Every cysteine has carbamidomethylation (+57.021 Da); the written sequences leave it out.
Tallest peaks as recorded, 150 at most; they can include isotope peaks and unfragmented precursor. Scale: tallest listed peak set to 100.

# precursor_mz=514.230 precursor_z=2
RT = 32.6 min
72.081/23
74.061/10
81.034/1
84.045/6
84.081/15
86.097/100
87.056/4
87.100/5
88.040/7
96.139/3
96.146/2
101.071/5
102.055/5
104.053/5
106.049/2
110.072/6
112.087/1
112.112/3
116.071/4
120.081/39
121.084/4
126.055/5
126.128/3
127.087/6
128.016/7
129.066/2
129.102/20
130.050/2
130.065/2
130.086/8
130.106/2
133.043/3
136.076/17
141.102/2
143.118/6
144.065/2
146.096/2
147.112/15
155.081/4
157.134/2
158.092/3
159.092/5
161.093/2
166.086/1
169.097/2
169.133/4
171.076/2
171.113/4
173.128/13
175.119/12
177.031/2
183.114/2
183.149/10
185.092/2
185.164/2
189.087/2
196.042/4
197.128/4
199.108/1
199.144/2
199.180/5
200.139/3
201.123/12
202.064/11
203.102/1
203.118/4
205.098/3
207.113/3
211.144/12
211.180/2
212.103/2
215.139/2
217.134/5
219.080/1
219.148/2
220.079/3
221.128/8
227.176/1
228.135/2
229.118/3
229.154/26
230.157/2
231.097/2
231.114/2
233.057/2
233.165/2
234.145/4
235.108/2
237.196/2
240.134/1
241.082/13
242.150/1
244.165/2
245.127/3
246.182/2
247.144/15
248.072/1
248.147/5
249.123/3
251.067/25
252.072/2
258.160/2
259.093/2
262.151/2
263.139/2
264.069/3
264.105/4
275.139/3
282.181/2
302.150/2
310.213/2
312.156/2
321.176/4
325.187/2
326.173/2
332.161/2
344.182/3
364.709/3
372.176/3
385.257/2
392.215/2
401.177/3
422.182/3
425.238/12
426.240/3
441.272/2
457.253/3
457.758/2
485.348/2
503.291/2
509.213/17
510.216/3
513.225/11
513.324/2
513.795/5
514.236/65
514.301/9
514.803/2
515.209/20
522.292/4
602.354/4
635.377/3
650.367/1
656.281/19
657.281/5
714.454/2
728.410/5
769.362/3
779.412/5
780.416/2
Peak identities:
y1 +R	175.119
y2 +S	262.151
y3 +C	422.182
y4 +S	509.213
y5 +F	656.281
y6 +L	769.362
b1 +(+42.01)-T	144.065
b2 +D	259.093
b3 +L	372.176
y1-NH3	158.092
y2-NH3	245.127
b2-H2O	241.082
a1	116.071
a2	231.097
a3	344.182
imm T	74.061
imm L/I	86.097
imm D	88.040
imm R-NH3	112.087
imm F	120.081
imm C(cam)	133.043
imm L/I isotope	87.100
imm F isotope	121.084
y4 isotope	510.216
y5 isotope	657.281
Hits:
1. (+42.01)-TDLFSCSR (99%)
PTMs: acetylation on the N-terminus
Formula: C42H66N12O16S
Monoisotopic mass: 1026.4440 Da
Matched intensity: 30%
Neutral mass: 1026.445 Da
Residues the ladder does not order: none

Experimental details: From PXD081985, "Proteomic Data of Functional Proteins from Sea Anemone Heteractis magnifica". Proteins of the sea anemone Heteractis magnifica tentacle and column were profiled by integrating transcriptome and shotgun proteomics to catalogue venom and functional protein families. This deposit holds tissue proteome runs; the tissues were compared descriptively. Recorded for this sample: organism: Heteractis magnifica; material: tentacle tissue. The protease here was trypsin. Acquisition details: instrument Q Exactive, fragmentation HCD.